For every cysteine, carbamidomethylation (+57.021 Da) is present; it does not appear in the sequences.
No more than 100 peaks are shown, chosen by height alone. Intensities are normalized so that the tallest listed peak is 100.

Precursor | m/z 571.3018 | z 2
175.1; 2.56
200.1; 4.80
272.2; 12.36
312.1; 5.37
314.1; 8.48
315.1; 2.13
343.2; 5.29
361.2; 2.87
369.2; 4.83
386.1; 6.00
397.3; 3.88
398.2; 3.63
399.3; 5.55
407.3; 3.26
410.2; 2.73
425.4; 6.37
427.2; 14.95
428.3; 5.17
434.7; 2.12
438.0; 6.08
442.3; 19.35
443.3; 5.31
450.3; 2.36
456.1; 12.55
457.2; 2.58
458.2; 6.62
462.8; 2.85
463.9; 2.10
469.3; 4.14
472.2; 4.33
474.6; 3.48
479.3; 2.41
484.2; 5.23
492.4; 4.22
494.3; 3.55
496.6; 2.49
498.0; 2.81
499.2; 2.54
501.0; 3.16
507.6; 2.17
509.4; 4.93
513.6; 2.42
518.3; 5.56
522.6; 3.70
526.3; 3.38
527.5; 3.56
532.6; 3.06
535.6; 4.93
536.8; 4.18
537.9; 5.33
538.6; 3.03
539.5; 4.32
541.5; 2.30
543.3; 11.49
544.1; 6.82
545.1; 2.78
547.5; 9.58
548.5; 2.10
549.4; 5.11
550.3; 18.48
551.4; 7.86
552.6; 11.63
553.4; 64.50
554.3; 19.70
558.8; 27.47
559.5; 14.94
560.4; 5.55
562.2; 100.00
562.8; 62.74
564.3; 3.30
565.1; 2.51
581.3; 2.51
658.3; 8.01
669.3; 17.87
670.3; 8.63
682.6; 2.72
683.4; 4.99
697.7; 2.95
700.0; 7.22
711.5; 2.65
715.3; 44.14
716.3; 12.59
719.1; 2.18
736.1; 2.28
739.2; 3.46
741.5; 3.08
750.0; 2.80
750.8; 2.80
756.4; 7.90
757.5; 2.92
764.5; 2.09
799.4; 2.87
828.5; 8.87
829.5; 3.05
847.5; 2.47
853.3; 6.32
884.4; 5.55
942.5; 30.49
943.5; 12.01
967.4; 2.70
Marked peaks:
175.1: y1
442.3: y4
543.3: y5
272.2: y5^2
658.3: y6
715.3: y7
828.5: y8
942.5: y9
200.1: b2
314.1: b3
427.2: b4
484.2: b5
967.4: b10
526.3: y5-NH3
410.2: b4-NH3
581.3: b6-H2O
683.4: b7-NH3
562.2: precursor-H2O^2
428.3: b4+i
443.3: y4+i
716.3: y7+i
829.5: y8+i
943.5: y9+i
Candidate sequences:
- AQNLGDTPGLR (0.99)
Theoretical neutral mass: 1140.5887 Da; Error: +0.3 ppm; Intensity explained: 38%; Bonds covered: 7 of 10; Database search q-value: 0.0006; Precursor neutral mass: 1140.589 Da; Residues whose order the peaks leave open: A1-Q2, P8-L10

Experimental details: The sample was obtained from Ceratopteris richardii. The sample: run type: fraction series; material: frond extract; extract: native extract, size exclusion chromatography. Digestion: trypsin. Recorded on Orbitrap Fusion. Fragment masses are of low resolution, good to about 0.5 m/z.